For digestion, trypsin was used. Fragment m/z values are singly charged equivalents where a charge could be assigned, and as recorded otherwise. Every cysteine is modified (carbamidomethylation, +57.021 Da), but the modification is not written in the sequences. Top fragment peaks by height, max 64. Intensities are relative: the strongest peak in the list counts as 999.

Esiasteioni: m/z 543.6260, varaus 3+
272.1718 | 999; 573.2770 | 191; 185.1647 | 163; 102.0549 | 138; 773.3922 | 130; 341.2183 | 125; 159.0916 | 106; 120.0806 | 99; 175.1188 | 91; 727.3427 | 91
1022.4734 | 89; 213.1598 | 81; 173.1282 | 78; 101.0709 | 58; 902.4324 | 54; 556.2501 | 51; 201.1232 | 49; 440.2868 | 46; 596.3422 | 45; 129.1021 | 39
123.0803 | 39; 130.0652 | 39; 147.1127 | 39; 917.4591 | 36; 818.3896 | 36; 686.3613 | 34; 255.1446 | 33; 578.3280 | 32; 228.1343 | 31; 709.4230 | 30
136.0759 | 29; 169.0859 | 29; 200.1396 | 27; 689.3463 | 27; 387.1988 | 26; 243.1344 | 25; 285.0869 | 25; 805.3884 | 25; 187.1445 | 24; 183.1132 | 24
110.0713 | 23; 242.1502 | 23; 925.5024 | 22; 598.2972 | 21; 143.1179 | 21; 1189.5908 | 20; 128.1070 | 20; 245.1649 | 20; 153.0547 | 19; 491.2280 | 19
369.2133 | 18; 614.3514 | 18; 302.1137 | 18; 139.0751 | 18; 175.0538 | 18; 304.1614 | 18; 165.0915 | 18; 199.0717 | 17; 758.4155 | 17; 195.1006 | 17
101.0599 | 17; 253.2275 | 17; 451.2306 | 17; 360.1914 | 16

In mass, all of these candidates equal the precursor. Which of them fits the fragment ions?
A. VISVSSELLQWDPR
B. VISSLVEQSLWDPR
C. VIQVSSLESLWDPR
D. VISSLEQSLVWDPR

C
Count the b and y ions that match: 5 for A, 8 for B, 12 for C and 5 for D.

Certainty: 99%
Peak assignments: 101.0709 imm Q; 102.0549 imm E; 159.0916 imm W; 173.1282 internal SL-CO; 175.1188 y1; 183.1132 internal SL-H2O; 185.1647 a2; 200.1396 internal QV-CO; 201.1232 internal SL; 213.1598 b2; 228.1343 internal QV; 242.1502 internal IQ; 243.1344 internal LE; 255.1446 y2-NH3; 272.1718 y2; 302.1137 internal WD; 341.2183 b3; 387.1988 y3; 440.2868 b4; 556.2501 y4-NH3; 573.2770 y4; 596.3422 b6-H2O; 614.3514 b6; 686.3613 y5; 709.4230 b7-H2O; 773.3922 y6; 902.4324 y7; 925.5024 b9-H2O; 1189.5908 y10